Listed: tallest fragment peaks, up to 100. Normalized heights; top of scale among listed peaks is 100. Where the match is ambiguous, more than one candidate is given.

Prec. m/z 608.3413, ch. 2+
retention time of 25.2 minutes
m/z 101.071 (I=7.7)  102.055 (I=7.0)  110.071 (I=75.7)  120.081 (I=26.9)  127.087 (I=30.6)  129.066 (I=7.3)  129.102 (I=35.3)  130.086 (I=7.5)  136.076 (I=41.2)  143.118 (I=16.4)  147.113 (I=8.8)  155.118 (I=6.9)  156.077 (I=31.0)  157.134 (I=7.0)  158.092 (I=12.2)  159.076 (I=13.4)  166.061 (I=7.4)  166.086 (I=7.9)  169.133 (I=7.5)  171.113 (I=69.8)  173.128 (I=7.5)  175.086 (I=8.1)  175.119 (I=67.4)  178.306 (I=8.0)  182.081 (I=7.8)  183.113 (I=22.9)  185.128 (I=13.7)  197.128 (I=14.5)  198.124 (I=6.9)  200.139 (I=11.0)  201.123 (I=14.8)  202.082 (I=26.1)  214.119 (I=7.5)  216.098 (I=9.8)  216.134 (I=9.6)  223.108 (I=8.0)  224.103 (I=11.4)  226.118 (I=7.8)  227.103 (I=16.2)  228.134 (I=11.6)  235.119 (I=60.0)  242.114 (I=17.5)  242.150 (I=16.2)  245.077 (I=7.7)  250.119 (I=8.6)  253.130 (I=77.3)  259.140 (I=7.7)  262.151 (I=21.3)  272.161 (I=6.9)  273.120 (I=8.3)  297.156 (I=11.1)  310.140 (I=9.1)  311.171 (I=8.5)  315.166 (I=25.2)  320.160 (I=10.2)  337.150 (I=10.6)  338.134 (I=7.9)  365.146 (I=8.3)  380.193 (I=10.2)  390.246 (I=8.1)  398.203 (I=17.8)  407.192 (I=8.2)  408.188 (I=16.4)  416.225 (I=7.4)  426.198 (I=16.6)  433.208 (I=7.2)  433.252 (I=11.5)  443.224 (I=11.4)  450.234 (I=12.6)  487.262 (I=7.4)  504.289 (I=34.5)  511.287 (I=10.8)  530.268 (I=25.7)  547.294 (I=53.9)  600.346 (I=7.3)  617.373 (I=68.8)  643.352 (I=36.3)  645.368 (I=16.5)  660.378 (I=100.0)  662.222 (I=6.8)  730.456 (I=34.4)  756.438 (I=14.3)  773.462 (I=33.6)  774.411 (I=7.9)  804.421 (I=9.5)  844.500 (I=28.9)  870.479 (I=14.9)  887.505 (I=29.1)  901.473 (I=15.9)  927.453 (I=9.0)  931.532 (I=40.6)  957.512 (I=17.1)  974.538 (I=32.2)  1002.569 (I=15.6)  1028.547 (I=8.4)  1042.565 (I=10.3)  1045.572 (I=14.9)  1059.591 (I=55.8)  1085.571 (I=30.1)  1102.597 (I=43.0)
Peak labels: 175.119 [y1+], 262.151 [y2+], 433.252 [y3+], 547.294 [y4+], 660.378 [y5+], 773.462 [y6+], 887.505 [y7+], 974.538 [y8+], 1045.572 [y9+], 1102.597 [y10+], 171.113 [b2+], 242.150 [b3+], 443.224 [b5+], 158.092 [y1-NH3+], 416.225 [y3-NH3+], 530.268 [y4-NH3+], 643.352 [y5-NH3+], 756.438 [y6-NH3+], 870.479 [y7-NH3+], 957.512 [y8-NH3+], 1028.547 [y9-NH3+], 1085.571 [y10-NH3+], 311.171 [b4-H2O+], 426.198 [b5-NH3+], 143.118 [a2+], 216.098 [internal-GAS], 273.120 [internal-ASN], 297.156 [internal-SNL-H2O], 315.166 [internal-SNL]
Ranking:
  IGASNLLNK(+43.01)SR - fairly confident, 90%
Theoretical neutral mass: 1214.6731 Da
Explained intensity: 38%
Cleavages seen: 10 of 10
From protein: Uncharacterized protein (O3P69_015884, A0AAW0T7W8)
Organism: Scylla paramamosain

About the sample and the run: Biological source: Scylla paramamosain. Enzyme used for proteolysis: trypsin. Acquisition: HCD on Orbitrap Fusion Lumos.